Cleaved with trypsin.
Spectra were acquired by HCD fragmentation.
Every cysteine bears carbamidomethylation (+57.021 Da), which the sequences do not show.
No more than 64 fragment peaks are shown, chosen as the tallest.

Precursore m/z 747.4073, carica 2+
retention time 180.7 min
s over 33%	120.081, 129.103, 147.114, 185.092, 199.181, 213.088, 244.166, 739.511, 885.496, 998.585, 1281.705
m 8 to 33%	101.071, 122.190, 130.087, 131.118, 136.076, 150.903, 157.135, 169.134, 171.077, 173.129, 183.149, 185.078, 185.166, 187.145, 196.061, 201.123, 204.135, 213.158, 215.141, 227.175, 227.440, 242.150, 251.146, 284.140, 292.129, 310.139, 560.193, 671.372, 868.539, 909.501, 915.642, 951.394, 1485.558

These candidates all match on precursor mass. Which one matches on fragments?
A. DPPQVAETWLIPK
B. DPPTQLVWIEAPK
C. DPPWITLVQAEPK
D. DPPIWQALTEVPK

(C)
Ion matches (b and y): 5 for A, 5 for B, 8 for C and 6 for D.

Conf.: very strong
Ions assigned: y1+ 147.114 | y2+ 244.166 | y6+ 671.372 | y8+ 885.496 | y9+ 998.585 | y11+ 1281.705 | b2+ 213.088 | b3+ 310.139 | y1-H2O+ 129.103 | y1-NH3+ 130.087 | b3-H2O+ 292.129 | a2+ 185.092 | int LV-CO 185.166 | int IT-CO 187.145 | int LV 213.158 | int IT 215.141 | int PW 284.140 | Q immonium 101.071